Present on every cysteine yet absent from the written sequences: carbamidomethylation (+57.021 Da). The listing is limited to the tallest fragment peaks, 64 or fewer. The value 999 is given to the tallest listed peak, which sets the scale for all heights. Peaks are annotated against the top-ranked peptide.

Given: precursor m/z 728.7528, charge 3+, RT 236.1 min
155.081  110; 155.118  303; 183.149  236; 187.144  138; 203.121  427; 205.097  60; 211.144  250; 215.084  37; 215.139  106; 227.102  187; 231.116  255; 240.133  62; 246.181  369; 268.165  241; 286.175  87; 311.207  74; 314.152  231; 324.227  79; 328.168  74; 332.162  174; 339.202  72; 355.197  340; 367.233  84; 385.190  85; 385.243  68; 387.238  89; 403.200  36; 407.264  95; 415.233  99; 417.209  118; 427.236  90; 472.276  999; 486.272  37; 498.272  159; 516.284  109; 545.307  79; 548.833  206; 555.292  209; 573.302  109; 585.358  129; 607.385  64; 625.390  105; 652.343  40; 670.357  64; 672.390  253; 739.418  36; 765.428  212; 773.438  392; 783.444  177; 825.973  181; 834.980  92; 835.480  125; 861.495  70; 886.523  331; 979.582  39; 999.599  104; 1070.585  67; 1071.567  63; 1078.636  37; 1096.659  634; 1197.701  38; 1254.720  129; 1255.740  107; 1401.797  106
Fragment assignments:
  155.081 internal-PG
  183.149 internal-PL-CO
  187.144 internal-TI-CO
  203.121 a2+
  205.097 internal-FG
  211.144 internal-PL
  215.139 internal-TI
  227.102 internal-PE
  231.116 b2+
  246.181 y2+
  268.165 internal-PGL
  286.175 internal-TIA
  314.152 b3-H2O+
  324.227 internal-PLL
  332.162 b3+
  339.202 internal-IAPG
  355.197 internal-PEK
  415.233 internal-PGLF
  427.236 b4-H2O+
  472.276 y4+
  498.272 b5-H2O+
  516.284 b5+
  548.833 y10++
  573.302 internal-PGLFGT
  585.358 y5+
  625.390 internal-PLLTSL
  652.343 b7-H2O+
  670.357 b7+
  672.390 y6+
  765.428 b8-H2O+
  773.438 y7+
  783.444 b8+
  825.973 y16-H2O++
  834.980 y16++
  835.480 y16++ iso1
  861.495 y17-H2O++
  886.523 y8+
  999.599 y9+
  1096.659 y10+
  1197.701 y11+
  1254.720 y12+
  1401.797 y13+
Match: VMTIAPGLFGTPLLTSLPEKV
Match probability: 99%
Mods: none
Calculated mass: 2183.2276 Da
Source protein: 3-hydroxyacyl-CoA dehydrogenase type-2 (HSD17B10, Q99714)
Observed mass: 2183.237 Da
Order not fixed by the main ion series: V1-M2, I4-A5, P6-G7, P18-E19, K20-V21

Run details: Sampled organism(s): Homo sapiens. Sample conditions: material: peripheral blood mononuclear cell nuclear extract; treatment: none (nuclear proteome); extract: nuclear extract, FASP digest; method: label-free, SAX fractionation; fraction: SAX pH 6. Ions fragmented via HCD.